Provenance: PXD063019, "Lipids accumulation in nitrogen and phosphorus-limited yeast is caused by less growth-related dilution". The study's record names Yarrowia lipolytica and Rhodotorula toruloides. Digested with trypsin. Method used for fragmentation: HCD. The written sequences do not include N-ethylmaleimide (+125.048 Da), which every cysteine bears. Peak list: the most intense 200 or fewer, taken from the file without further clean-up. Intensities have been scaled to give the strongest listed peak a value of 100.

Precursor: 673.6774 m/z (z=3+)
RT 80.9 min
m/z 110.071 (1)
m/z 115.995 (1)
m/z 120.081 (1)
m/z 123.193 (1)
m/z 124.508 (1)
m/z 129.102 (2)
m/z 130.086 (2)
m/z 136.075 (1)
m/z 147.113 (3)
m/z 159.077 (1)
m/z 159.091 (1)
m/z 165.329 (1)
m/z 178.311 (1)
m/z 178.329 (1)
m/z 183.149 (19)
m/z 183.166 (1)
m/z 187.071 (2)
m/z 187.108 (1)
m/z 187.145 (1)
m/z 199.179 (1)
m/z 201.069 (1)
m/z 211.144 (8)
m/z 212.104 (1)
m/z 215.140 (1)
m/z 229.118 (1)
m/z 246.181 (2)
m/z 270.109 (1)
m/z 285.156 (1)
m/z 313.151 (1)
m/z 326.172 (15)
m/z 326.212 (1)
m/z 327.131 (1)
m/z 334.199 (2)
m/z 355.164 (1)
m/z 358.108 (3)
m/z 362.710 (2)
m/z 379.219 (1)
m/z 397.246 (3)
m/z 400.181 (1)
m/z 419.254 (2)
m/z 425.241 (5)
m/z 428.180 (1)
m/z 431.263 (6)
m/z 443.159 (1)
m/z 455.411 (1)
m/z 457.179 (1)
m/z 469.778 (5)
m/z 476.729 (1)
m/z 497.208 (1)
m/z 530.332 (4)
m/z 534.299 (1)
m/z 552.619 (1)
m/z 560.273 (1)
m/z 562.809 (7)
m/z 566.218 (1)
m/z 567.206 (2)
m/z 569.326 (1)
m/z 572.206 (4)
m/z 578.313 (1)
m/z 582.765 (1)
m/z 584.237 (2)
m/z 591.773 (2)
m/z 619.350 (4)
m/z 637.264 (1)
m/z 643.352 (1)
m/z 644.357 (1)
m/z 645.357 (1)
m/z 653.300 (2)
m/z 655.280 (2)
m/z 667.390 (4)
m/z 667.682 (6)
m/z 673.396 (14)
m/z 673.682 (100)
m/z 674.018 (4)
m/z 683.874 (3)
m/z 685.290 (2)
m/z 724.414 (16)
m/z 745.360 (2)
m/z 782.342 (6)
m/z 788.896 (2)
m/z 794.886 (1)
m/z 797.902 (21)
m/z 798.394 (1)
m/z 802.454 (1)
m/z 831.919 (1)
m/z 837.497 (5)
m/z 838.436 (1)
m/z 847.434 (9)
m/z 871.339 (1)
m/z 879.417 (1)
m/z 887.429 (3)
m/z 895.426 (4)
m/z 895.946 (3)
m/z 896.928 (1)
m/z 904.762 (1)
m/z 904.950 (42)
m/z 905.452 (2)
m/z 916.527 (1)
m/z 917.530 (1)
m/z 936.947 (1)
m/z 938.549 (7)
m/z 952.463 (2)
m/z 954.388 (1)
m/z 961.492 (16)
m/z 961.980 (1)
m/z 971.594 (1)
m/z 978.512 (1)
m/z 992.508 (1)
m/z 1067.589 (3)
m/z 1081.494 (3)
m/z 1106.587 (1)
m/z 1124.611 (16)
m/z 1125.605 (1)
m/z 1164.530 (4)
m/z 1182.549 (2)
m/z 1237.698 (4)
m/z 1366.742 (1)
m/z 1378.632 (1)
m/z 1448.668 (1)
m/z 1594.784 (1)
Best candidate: PLDVCEIGETIGHVGQVK (confidence 0.99)
Formula: C88H143N23O29S; Calculated monoisotopic mass: 2018.0143 Da; Precursor mass error: -1.9 ppm; Explained intensity: 84%; Cleavages seen: 16 of 17
Annotation: 147.113 = y1, 246.181 = y2, 431.263 = y4, 530.332 = y5, 667.390 = y6, 334.199 = y6²⁺, 724.414 = y7, 362.710 = y7²⁺, 837.497 = y8, 419.254 = y8²⁺, 938.549 = y9, 469.778 = y9²⁺, 1067.589 = y10, 534.299 = y10²⁺, 1124.611 = y11, 562.809 = y11²⁺, 1237.698 = y12, 619.350 = y12²⁺, 1366.742 = y13, 683.874 = y13²⁺, 1594.784 = y14, 797.902 = y14²⁺, 847.434 = y15²⁺, 904.950 = y16²⁺, 961.492 = y17²⁺, 211.144 = b2, 326.172 = b3, 425.241 = b4, 653.300 = b5, 782.342 = b6, 895.426 = b7, 1081.494 = b9, 1182.549 = b10, 745.360 = b13²⁺, 794.886 = b14²⁺, 887.429 = b16²⁺, 129.102 = y1-H2O, 130.086 = y1-NH3, 1106.587 = y11-H2O, 788.896 = y14-H2O²⁺, 838.436 = y15-H2O²⁺, 895.946 = y16-H2O²⁺, 1164.530 = b10-H2O, 183.149 = a2, 397.246 = a4, 667.682 = p-H2O³⁺, 673.682 = p³⁺, 159.077 = int(GE-CO), 187.071 = int(GE), 187.145 = int(TI-CO), 215.140 = int(TI), 229.118 = int(LD), 285.156 = int(VGQ), 358.108 = int(CE), 443.159 = int(DVC), 457.179 = int(VCE), 572.206 = int(DVCE), 110.071 = imm(H), 674.018 = p³⁺+i, 905.452 = y16²⁺+i